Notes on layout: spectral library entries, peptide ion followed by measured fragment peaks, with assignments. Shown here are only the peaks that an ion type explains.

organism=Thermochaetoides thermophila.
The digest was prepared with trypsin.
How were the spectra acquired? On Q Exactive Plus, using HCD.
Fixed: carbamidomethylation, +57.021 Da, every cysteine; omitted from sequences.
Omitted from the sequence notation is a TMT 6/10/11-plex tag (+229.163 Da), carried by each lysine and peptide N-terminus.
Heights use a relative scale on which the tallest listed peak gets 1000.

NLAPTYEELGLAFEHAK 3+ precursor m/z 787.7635
[
	110.071 126 "immonium H"
	136.075 224 "immonium Y"
	230.170 166 "whole tag"
	259.092 111 "internal EE"
	292.689 343 "y3++"
	293.112 87 "internal YE"
	344.212 119 "b1"
	376.275 464 "y1"
	430.744 166 "y5++"
	447.312 711 "y2"
	457.296 206 "b2"
	466.262 188 "y6++"
	491.212 135 "internal PTYE"
	522.804 102 "y7++"
	528.333 1000 "b3"
	551.316 118 "y8++"
	584.370 714 "y3"
	607.858 92 "y9++"
	620.256 157 "internal PTYEE"
	708.422 135 "b5-H2O"
	713.413 448 "y4"
	726.433 446 "b5"
	860.481 644 "y5"
	889.497 332 "b6"
	917.481 84 "y14++"
	931.519 587 "y6"
	1018.539 320 "b7"
	1044.600 110 "y7"
	1101.623 382 "y8"
	1147.581 532 "b8"
	1214.706 78 "y9"
	1260.665 114 "b9"
	1317.687 276 "b10"
]
Probability correct: 99%

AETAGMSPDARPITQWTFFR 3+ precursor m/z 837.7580
[
	120.080 65 "immonium F"
	175.119 99 "y1"
	230.170 120 "whole tag"
	301.207 36 "b1"
	305.160 31 "y2-NH3"
	430.249 54 "b2"
	531.296 38 "b3"
	598.312 33 "y9++"
	602.336 43 "b4"
	658.826 77 "b11++"
	659.358 74 "b5"
	711.884 1000 "y11++"
	790.395 89 "b6"
	831.756 45 "p-H2O+++"
	877.427 133 "b7"
	955.471 33 "y16++"
	971.487 37 "b16++"
	985.489 59 "y7"
	990.988 47 "y17++"
	1013.008 38 "b17-H2O++"
	1022.009 64 "b17++"
	1041.511 79 "y18++"
	1081.545 29 "y8-NH3"
	1089.505 366 "b9"
	1106.030 59 "y19++"
	1195.623 255 "y9"
]
Probability correct: 99%

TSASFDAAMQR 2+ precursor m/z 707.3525
[
	104.053 58 "immonium M"
	175.119 315 "y1"
	230.170 331 "whole tag"
	260.106 55 "internal MQ"
	286.150 142 "y2-NH3"
	303.222 86 "a1"
	331.217 171 "b1"
	417.190 96 "y3-NH3"
	418.249 100 "b2"
	461.291 47 "a3"
	489.286 150 "b3"
	576.289 1000 "y5"
	691.317 51 "y6"
	698.347 230 "p-H2O++"
	723.385 74 "b5"
	838.413 954 "b6"
	909.450 309 "b7"
	925.419 162 "y8"
	952.494 44 "a8"
	980.487 467 "b8"
	996.456 132 "y9"
	1083.486 332 "y10"
	1111.527 199 "b9"
]
Probability correct: 99%

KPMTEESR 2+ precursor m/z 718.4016
[
	175.119 256 "y1"
	230.170 378 "whole tag"
	262.150 625 "y2"
	559.431 129 "a1"
	587.427 423 "b1"
	709.397 280 "p-H2O++"
	709.889 1000 "p-NH3++"
	849.371 611 "y7"
	1045.615 130 "b5"
	1174.651 312 "b6"
]
Probability correct: 95%